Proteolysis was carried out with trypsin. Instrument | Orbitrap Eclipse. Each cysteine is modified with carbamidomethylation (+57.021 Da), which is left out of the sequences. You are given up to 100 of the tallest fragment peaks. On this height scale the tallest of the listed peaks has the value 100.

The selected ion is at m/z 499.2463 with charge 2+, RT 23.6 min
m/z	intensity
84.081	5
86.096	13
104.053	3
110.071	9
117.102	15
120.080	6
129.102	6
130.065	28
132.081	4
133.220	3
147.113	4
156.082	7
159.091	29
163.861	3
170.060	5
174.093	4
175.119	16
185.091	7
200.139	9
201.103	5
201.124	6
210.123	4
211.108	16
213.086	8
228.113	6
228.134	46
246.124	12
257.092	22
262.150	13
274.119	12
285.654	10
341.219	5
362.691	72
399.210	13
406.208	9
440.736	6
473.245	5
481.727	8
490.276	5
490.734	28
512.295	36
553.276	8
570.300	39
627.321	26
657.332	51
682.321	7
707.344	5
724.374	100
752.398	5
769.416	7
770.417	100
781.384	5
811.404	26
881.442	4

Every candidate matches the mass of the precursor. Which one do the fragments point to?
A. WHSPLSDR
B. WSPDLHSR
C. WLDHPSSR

B, WSPDLHSR. Ion matches (b and y): 3 for A, 10 for B and 4 for C.

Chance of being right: 0.99
Assigned peaks: Imm-L/I (86.096); Imm-H (110.071); Imm-W (159.091); y1 (175.119); internal-SP (185.091); internal-PD (213.086); a2 (246.124); y2 (262.150); b2 (274.119); y6^2+ (362.691); y3 (399.210); y7^2+ (406.208); parent-17^2+ (490.734); y4 (512.295); y5 (627.321); y6-17 (707.344); y6 (724.374); y7 (811.404)